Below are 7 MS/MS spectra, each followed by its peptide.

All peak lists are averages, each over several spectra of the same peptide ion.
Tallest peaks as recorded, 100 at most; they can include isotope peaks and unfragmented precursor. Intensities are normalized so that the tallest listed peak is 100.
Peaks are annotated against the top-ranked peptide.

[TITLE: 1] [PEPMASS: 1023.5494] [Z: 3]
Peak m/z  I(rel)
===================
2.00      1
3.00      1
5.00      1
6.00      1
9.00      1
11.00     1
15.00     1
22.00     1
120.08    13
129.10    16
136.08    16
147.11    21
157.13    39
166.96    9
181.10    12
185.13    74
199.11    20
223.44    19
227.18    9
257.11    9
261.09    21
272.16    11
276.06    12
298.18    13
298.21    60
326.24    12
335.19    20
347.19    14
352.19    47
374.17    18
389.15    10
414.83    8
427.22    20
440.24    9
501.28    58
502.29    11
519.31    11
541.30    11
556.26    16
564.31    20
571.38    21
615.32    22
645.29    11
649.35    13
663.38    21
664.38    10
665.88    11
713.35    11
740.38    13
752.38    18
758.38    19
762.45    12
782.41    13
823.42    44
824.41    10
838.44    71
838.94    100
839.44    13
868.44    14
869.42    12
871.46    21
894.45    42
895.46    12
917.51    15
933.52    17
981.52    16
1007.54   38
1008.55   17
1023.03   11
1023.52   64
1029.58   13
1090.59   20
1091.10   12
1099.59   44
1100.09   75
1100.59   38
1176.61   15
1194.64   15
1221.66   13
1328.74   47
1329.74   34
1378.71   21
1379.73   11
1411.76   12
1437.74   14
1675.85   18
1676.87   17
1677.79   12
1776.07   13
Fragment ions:
147.11: y1
335.19: y3
519.31: y5
868.44: y8
981.52: y9
1194.64: y12
1099.59: y23^2
261.09: b2
374.17: b3
645.29: b6
758.38: b7
871.46: b8
1221.66: b12
129.10: y1-18
664.38: y6-18
1176.61: y12-18
1090.59: y23-18^2
136.08: imm(Y)
1091.10: y23-18^2 13C
1100.09: y23^2 13C
1100.59: y23^2 13C2
Best hit: MEIVGDLLPPGVVNVVNGAGGVIGEYLATSK, 0.90
Modified residues: none
Molecular formula: C137H226N34O43S
Theoretical neutral mass: 3067.6264 Da
Explained intensity: 25%

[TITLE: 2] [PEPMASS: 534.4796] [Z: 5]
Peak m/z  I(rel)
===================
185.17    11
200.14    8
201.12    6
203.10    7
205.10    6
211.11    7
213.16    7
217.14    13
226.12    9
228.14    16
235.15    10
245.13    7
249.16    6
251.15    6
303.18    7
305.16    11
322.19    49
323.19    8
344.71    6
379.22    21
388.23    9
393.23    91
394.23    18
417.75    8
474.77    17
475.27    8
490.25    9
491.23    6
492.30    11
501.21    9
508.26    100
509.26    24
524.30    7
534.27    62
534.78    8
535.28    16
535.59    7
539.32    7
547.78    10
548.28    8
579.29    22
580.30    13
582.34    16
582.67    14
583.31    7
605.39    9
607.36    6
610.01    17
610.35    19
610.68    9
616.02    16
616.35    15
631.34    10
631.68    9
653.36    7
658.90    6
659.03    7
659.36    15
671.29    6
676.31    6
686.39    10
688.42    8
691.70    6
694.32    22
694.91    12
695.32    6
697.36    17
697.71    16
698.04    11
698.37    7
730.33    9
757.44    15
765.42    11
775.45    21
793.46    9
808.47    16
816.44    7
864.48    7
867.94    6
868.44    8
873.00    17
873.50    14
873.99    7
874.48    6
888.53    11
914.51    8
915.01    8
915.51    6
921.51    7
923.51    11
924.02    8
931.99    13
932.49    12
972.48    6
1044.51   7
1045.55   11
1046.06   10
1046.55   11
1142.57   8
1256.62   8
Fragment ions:
322.19: y2
393.23: y3
508.26: y4
579.29: y5
694.32: y6
228.14: b2
417.75: b7^2
474.77: b8^2
524.30: b9^2
808.47: b14^2
539.32: b14^3
873.00: b15^2
582.34: b15^3
923.51: b16^2
616.02: b16^3
659.03: b17^3
1045.55: b18^2
305.16: y2-17
490.25: y4-18
491.23: y4-17
676.31: y6-18
211.11: b2-17
607.36: b11-18^2
864.48: b15-17^2
914.51: b16-18^2
200.14: a2
185.17: internal LV-28
213.16: internal LV
323.19: y2 13C
394.23: y3 13C
475.27: b8^2 13C
509.26: y4 13C
580.30: y5 13C
582.67: b15^3 13C
616.35: b16^3 13C
659.36: b17^3 13C
695.32: y6 13C
873.50: b15^2 13C
873.99: b15^2 13C2
874.48: b15^2 13C3
915.01: b16-18^2 13C
915.51: b16-18^2 13C2
924.02: b16^2 13C
1046.06: b18^2 13C
1046.55: b18^2 13C2
Best hit: LNKELVHNVALRVEETEDADAFR, 0.99
Modified residues: none
Molecular formula: C115H186N34O39
Theoretical neutral mass: 2667.3616 Da
Explained intensity: 55%

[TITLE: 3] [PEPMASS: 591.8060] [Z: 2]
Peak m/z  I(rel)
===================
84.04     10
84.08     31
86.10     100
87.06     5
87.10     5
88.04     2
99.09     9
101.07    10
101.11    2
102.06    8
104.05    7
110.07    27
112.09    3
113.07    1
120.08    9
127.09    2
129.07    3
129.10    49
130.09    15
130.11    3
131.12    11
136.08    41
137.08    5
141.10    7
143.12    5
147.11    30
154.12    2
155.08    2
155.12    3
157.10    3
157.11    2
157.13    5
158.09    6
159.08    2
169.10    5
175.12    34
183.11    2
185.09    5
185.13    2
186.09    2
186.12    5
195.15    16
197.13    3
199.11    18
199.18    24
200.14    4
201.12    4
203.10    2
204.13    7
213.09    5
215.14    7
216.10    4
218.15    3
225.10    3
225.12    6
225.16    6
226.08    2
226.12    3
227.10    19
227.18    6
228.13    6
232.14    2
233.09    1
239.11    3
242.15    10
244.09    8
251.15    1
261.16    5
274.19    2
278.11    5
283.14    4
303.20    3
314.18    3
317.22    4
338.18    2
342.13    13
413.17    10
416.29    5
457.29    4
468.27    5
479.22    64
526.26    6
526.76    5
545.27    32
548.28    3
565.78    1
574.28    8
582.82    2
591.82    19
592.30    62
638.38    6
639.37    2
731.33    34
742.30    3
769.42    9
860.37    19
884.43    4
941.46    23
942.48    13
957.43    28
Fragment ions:
175.12: y1
274.19: y2
468.27: y4
638.38: y6
769.42: y7
884.43: y8
941.46: y9
242.15: b2
157.11: y1-18
158.09: y1-17
225.12: b2-17
228.13: internal GIG
84.04: imm(Q-17)
86.10: imm(L/I)
101.07: imm(Q)
104.05: imm(M)
110.07: imm(H)
112.09: imm(R-17)
87.10: imm(L/I) 13C
639.37: y6 13C
942.48: y9 13C
Best hit: LQGN(deam)MGIGHVR, 0.99
Modified residues: deamidation on N4
Molecular formula: C49H83N17O15S
Theoretical neutral mass: 1181.5975 Da
Explained intensity: 27%

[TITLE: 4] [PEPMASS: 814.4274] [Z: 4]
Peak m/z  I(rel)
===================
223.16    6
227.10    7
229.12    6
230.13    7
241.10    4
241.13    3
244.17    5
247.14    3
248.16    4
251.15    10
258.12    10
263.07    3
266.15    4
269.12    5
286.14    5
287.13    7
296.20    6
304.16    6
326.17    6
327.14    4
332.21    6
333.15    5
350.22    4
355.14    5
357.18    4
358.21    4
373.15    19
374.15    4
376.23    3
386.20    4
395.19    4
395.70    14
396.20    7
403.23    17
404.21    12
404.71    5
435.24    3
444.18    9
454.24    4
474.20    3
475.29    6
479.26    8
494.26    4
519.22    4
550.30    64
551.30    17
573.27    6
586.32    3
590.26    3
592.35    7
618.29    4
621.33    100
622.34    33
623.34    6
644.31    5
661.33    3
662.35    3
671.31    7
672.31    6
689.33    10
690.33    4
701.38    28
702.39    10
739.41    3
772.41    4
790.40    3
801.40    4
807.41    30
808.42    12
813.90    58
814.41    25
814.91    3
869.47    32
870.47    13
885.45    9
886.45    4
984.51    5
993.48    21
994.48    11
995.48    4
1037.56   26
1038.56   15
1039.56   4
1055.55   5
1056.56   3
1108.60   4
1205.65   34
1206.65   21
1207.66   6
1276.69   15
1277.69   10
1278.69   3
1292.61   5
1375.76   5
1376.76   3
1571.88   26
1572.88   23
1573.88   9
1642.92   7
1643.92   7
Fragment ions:
248.16: y2
475.29: y4
701.38: y6
772.41: y7
869.47: y8
435.24: y8^2
1037.56: y10
1108.60: y11
1205.65: y12
1276.69: y13
1375.76: y14
1571.88: y16
1642.92: y17
358.21: y3-18
586.32: y5-18
266.15: internal PAP
296.20: internal PVV
326.17: internal PEV
333.15: internal FGQ
357.18: internal EVQ
395.19: internal PAPE
454.24: internal PEVQ
494.26: internal PAPEV
702.39: y6 13C
870.47: y8 13C
1038.56: y10 13C
1039.56: y10 13C2
1206.65: y12 13C
1207.66: y12 13C2
1277.69: y13 13C
1278.69: y13 13C2
1376.76: y14 13C
1572.88: y16 13C
1573.88: y16 13C2
1643.92: y17 13C
Best hit: M(ox)LSLGVSYRFGQGEAAPVVAPAPAPAPEVQTK, 0.90
Modified residues: oxidation on M1
Molecular formula: C146H232N38O44S
Theoretical neutral mass: 3253.6805 Da
Explained intensity: 34%

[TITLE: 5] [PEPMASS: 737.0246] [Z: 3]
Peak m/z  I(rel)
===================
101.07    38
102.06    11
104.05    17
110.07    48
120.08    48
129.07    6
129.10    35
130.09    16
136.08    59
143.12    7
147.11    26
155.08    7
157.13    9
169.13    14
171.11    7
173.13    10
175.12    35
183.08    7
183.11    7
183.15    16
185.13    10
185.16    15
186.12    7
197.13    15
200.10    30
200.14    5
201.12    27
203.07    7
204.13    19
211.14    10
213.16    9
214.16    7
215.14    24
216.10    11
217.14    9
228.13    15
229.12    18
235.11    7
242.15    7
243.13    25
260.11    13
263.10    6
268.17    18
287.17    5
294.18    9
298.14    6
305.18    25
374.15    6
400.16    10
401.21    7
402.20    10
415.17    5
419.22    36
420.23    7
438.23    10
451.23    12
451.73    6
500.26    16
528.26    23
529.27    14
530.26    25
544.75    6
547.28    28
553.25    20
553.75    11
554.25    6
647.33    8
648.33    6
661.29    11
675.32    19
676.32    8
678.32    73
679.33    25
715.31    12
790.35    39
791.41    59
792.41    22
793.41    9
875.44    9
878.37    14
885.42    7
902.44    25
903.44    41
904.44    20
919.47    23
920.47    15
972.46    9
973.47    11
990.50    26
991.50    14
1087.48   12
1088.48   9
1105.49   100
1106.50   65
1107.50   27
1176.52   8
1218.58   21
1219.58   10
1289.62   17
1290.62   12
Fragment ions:
147.11: y1
204.13: y2
305.18: y3
419.22: y4
547.28: y5
678.32: y6
791.41: y7
228.13: b2
528.26: b4
675.32: b5
790.35: b6
903.44: b7
1105.49: b9
553.25: b9^2
1218.58: b10
1289.62: b11
129.10: y1-18
130.09: y1-17
186.12: y2-18
287.17: y3-18
401.21: y4-18
402.20: y4-17
530.26: y5-17
661.29: y6-17
902.44: y8-18
885.42: b7-18
972.46: b8-18
1087.48: b9-18
200.14: a2
500.26: a4
647.33: a5
875.44: a7
157.13: internal IA-28
173.13: internal IS-28
183.11: internal IS-18
185.13: internal IA
201.12: internal IS
203.07: internal SD
215.14: internal Q(deam)L-28
216.10: internal NT
229.12: internal DI
235.11: internal FD-28
243.13: internal Q(deam)L
260.11: internal MQ
263.10: internal FD
374.15: internal MQN
400.16: internal HFD
415.17: internal NYH
101.07: imm(Q)
104.05: imm(M)
110.07: imm(H)
120.08: imm(F)
136.08: imm(Y)
420.23: y4 13C
529.27: b4 13C
553.75: b9^2 13C
554.25: b9^2 13C2
648.33: a5 13C
676.32: b5 13C
679.33: y6 13C
792.41: y7 13C
793.41: y7 13C2
904.44: b7 13C
1088.48: b9-18 13C
1106.50: b9 13C
1107.50: b9 13C2
1219.58: b10 13C
1290.62: b11 13C
Best hit: LNYHFDISDIAQ(deam)LMQNTGK, 0.99
Modified residues: deamidation on Q12
Molecular formula: C97H149N25O32S
Theoretical neutral mass: 2208.0521 Da
Explained intensity: 78%

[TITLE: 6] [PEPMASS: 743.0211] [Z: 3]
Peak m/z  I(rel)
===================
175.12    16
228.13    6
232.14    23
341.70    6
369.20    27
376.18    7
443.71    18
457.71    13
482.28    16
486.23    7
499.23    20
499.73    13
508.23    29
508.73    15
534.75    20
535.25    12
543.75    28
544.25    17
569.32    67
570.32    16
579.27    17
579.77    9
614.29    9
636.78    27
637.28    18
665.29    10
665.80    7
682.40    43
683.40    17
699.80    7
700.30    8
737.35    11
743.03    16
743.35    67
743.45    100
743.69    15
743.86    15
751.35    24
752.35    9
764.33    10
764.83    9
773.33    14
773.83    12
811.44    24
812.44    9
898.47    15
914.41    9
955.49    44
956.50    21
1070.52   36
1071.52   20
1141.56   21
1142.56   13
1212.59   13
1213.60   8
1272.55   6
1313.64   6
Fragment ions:
175.12: y1
232.14: y2
369.20: y3
482.28: y4
569.32: y5
682.40: y6
341.70: y6^2
811.44: y7
898.47: y8
955.49: y9
1070.52: y10
1141.56: y11
1212.59: y12
1313.64: y13
228.13: b2
614.29: b5
751.35: b6
376.18: b6^2
914.41: b7
457.71: b7^2
508.23: b8^2
543.75: b9^2
579.27: b10^2
1272.55: b11
636.78: b11^2
665.29: b12^2
773.33: b14^2
499.23: b8-18^2
534.75: b9-18^2
699.80: b13-18^2
764.33: b14-18^2
737.35: parent-17^3
743.03: parent^3
499.73: b8-18^2 13C
508.73: b8^2 13C
535.25: b9-18^2 13C
544.25: b9^2 13C
570.32: y5 13C
579.77: b10^2 13C
637.28: b11^2 13C
665.80: b12^2 13C
683.40: y6 13C
700.30: b13-18^2 13C
752.35: b6 13C
764.83: b14-18^2 13C
773.83: b14^2 13C
812.44: y7 13C
956.50: y9 13C
1071.52: y10 13C
1142.56: y11 13C
1213.60: y12 13C
Best hit: LNDDRHYTAADGSEISLHGR, 0.99
Modified residues: none
Molecular formula: C92H143N31O34
Theoretical neutral mass: 2226.0414 Da
Explained intensity: 80%

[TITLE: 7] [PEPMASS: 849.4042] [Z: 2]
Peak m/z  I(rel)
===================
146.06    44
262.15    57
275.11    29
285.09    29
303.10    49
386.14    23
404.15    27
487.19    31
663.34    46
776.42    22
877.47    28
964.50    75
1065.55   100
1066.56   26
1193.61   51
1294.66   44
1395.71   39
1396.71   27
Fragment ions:
262.15: y2
663.34: y6
776.42: y7
877.47: y8
964.50: y9
1065.55: y10
1193.61: y11
1294.66: y12
1395.71: y13
303.10: b2
404.15: b3
285.09: b2-18
386.14: b3-18
487.19: b4-18
146.06: a1
275.11: a2
1066.56: y10 13C
1396.71: y13 13C
Best hit: (ac)-METTQTSTIASKDSR, 0.99
Modified residues: acetylation on the N-terminus
Molecular formula: C67H116N20O29S
Theoretical neutral mass: 1696.7938 Da
Explained intensity: 100%

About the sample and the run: The biological material was derived from Escherichia coli. Fragmented using HCD.